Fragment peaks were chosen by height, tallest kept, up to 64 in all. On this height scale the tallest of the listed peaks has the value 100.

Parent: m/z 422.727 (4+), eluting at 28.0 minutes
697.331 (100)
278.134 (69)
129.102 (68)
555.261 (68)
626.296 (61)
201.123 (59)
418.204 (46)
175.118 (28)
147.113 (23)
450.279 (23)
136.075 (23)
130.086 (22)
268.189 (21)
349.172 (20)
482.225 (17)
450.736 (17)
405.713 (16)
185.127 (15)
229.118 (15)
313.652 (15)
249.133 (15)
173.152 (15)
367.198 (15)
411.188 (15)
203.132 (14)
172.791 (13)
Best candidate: KHALLEADIAAHQDR
Match confidence: almost certain
Modifications: none
Matched intensity: 68%
Precursor neutral mass: 1686.879 Da
Order not fixed by the main ion series: K1-L4, L5-D8, Q13-D14
Identified fragments:
175.118: y1 +R
418.204: y3 +QD
555.261: y4 +H
278.134: y4²⁺
626.296: y5 +A
313.652: y5²⁺
697.331: y6 +A
349.172: y6²⁺
405.713: y7²⁺ +I
450.279: b4
249.133: b2-NH3
185.127: internal-AL
201.123: internal-DI-CO
229.118: internal-DI

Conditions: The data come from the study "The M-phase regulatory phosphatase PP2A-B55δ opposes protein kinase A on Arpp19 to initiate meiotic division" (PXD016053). Sample: Xenopus laevis. Enzyme: trypsin. Acquisition was done on Q Exactive Plus.